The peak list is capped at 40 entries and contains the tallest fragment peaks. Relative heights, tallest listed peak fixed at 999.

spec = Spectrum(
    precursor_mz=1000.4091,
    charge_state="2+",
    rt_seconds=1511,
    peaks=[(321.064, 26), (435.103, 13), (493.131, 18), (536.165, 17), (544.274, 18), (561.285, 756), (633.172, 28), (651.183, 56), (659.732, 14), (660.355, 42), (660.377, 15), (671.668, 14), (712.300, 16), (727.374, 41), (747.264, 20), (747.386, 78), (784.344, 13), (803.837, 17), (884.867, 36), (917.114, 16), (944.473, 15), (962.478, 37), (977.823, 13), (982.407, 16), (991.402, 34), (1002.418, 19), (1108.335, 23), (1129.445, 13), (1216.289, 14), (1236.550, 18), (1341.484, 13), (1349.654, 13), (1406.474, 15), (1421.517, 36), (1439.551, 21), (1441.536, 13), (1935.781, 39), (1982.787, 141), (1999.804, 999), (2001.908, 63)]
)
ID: C(+57.02)C(+57.02)NTDLC(+57.02)NSQSVPESTK
Match confidence: confident
Mods: carbamidomethylation on C1, carbamidomethylation on C2 and carbamidomethylation on C7
Molecular formula: C76H126N24O33S3
Calculated monoisotopic mass: 1998.8081 Da
Precursor error: -2.2 ppm
Intensity explained: 79%
Backbone bonds with an ion: 9 of 16
Measured neutral mass: 1998.804 Da
Residues the ladder does not order: C7-N8, S9-Q10, P13-K17
Fragment assignments: b2 at 321.06 | b3 at 435.10 | b4 at 536.17 | y5 at 561.29 | b5-H2O at 633.17 | b5 at 651.18 | y6 at 660.36 | y7 at 747.39 | y9-H2O at 944.47 | y9 at 962.48 | precursor-H2O^2 at 991.40 | b9-NH3 at 1108.34 | y11 at 1236.55 | y12 at 1349.65 | b12-H2O at 1421.52 | b12 at 1439.55 | precursor at 1999.80

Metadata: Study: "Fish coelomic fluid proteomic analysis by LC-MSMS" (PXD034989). The peptides come from proteins digested with trypsin. MS used: timsTOF Pro.